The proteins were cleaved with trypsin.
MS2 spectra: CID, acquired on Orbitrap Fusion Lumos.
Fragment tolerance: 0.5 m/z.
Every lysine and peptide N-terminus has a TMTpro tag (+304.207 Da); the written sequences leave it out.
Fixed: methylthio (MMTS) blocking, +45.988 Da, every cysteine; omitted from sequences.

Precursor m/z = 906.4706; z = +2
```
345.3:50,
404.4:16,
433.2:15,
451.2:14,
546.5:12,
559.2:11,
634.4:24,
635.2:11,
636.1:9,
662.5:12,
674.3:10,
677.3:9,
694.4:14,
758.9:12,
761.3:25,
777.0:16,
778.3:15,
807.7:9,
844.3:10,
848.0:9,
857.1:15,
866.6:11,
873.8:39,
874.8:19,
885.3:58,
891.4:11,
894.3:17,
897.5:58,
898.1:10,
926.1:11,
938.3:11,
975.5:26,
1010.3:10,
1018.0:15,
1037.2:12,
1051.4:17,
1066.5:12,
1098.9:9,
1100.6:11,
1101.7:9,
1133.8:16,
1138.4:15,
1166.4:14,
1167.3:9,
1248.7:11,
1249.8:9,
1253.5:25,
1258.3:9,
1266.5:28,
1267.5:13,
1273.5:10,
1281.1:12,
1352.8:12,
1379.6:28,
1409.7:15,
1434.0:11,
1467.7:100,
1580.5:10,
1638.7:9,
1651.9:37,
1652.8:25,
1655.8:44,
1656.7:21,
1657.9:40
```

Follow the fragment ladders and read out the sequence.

Converting the precursor at m/z 906.4706 (2+) to neutral mass gives 1810.927 Da.

y series | from C-terminus | start H2O + H+ (19.018):
y ion 345.3: +326.3 = a gap consistent with Y + Y
y ion 559.2: +213.9 = possibly D + V, or L/I + T
y ion 938.3: +379.1 = a stretch that the mass alone does not identify
y ion 1051.4: +113.1 = L/I
y ion 1138.4: +87.0 = S
y ion 1266.5: +128.1 = Q
y ion 1379.6: +113.1 = L/I
MH+ minus the last y ion: 432.3 = Q with the terminal +304.21

b series, reading in from the N-terminus, initial value a proton (1.007):
b1 433.2: +432.2 = Q with the terminal +304.21
b3 674.3: +241.1 = possibly L/I + Q
b4 761.3: +87.0 = S
b6 975.5: +214.2 = possibly D + V, or L/I + T
b8 1253.5: +278.0 = possibly C(+45.99) + E, or D + Y, or F + M, or M + M(+15.99)
b9 1352.8: +99.3 = V
b10 1467.7: +114.9 = D
From the final b ion to the whole peptide (MH+ minus water): 326.2 = a gap consistent with Y + Y

Between the cleavages of b 975.5 and y 938.3, by the precursor mass: 100.9 = T

Partial sequence: QLQSLT{278.0}VD{326.3}. I and L are not distinguished.

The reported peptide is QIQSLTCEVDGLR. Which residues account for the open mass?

278.0 Da is C(+45.99)E, whose residues add up to 278.039.
326.3 Da is GLR, whose residues add up to 326.207.
Calculated mass 1810.924 Da; observed 1810.927 Da.

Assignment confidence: near certain
Assignments: 345.3 = y(3) | 559.2 = y(5) | 938.3 = y(8) | 1051.4 = y(9) | 1138.4 = y(10) | 1266.5 = y(11) | 1379.6 = y(12) | 433.2 = b(1) | 674.3 = b(3) | 761.3 = b(4) | 975.5 = b(6) | 1253.5 = b(8) | 1352.8 = b(9) | 1467.7 = b(10) | 897.5 = prec-H2O(2+) | 1267.5 = y(11)+i